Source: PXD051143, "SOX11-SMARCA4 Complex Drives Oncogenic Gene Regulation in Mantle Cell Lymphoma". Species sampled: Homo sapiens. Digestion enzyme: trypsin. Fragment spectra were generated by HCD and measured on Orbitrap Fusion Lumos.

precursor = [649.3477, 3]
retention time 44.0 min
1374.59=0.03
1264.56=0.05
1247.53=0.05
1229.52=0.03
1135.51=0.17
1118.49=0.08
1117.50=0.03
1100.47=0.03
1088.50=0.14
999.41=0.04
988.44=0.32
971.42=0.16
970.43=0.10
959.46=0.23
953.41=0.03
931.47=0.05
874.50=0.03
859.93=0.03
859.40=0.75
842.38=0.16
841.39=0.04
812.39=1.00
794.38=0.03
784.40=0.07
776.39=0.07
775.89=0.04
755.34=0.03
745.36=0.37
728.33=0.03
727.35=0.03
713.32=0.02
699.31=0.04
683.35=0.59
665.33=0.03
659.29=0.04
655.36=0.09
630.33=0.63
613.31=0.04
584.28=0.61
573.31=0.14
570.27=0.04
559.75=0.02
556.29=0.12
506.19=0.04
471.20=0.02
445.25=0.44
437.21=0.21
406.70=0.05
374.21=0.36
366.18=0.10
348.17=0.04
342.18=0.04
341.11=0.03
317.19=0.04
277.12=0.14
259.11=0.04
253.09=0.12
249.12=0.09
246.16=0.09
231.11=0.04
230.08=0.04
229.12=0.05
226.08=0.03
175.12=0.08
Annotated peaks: 175.12 -> y1+ | 775.89 -> y13++ | 784.40 -> b15-H2O++ | 859.93 -> y15++ | 874.50 -> y7+
Putative IDs:
1. VKPAPDETSFSEALLK[+58.0055]R	0.35
Neutral mass: 1945.021 Da